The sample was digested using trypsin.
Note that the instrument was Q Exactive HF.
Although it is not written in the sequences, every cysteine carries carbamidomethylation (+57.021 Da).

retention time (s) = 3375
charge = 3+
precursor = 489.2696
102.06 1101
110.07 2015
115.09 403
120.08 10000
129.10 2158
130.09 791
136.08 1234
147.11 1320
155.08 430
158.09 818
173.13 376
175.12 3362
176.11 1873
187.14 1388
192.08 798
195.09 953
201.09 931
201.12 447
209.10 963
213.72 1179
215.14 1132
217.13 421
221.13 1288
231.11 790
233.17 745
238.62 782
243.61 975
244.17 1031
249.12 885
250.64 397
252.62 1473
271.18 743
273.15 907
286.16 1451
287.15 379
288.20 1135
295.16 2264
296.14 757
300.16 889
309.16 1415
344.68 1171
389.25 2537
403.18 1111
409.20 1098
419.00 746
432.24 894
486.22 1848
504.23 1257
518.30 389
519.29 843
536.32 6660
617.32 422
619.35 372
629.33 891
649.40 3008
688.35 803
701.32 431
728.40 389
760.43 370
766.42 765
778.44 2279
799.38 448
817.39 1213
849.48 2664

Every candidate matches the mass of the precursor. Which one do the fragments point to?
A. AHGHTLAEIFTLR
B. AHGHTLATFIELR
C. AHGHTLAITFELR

A, sequence AHGHTLAEIFTLR.

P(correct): 0.99
Peaks accounted for: {"102.06": "Imm-E", "110.07": "Imm-H", "120.08": "Imm-F", "158.09": "y1-NH3", "175.12": "y1", "187.14": "int. TL-CO", "195.09": "int. HG", "201.09": "int. AE", "209.10": "b2", "215.14": "int. TL", "221.13": "int. FT-CO", "231.11": "int. FT-H2O", "243.61": "b5-H2O++", "249.12": "int. FT", "252.62": "b5++", "271.18": "y2-NH3", "288.20": "y2", "296.14": "int. GHT", "300.16": "b6-H2O++", "309.16": "b6++", "344.68": "b7++", "389.25": "y3", "403.18": "b4", "409.20": "b8++", "486.22": "b5-H2O", "504.23": "b5", "518.30": "y4-H2O", "519.29": "y4-NH3", "536.32": "y4", "617.32": "b6", "649.40": "y5", "688.35": "b7", "760.43": "y6-H2O", "778.44": "y6", "799.38": "b8-H2O", "817.39": "b8", "849.48": "y7"}